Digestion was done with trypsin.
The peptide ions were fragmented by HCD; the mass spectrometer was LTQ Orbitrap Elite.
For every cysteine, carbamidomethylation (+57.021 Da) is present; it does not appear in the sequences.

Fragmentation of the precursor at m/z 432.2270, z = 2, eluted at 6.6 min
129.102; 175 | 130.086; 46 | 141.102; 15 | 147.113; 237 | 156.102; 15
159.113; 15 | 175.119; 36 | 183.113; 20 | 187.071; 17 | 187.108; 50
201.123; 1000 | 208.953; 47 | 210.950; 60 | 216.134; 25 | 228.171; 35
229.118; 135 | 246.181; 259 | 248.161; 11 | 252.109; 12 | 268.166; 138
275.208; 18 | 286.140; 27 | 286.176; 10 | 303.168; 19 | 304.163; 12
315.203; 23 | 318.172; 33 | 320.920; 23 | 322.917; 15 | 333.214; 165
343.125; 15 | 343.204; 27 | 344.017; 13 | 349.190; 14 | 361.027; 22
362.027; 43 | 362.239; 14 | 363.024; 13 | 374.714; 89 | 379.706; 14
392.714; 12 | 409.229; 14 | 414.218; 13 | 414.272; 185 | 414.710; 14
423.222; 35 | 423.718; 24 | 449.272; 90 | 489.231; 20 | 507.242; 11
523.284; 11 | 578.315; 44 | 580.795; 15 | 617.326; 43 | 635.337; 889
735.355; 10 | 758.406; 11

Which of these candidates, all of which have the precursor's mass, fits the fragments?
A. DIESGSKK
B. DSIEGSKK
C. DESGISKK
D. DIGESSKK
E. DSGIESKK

D.

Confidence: 99%
Fragment ions: y1-H2O at 129.102; y1-NH3 at 130.086; y1 at 147.113; int GE at 187.071; a2 at 201.123; y4-H2O^2 at 216.134; b2 at 229.118; y2 at 275.208; b3 at 286.140; int SSK at 303.168; y6^2 at 318.172; y3 at 362.239; y7^2 at 374.714; p-H2O^2 at 423.222; p-NH3^2 at 423.718; y4 at 449.272; y5 at 578.315; y6-H2O at 617.326; y6 at 635.337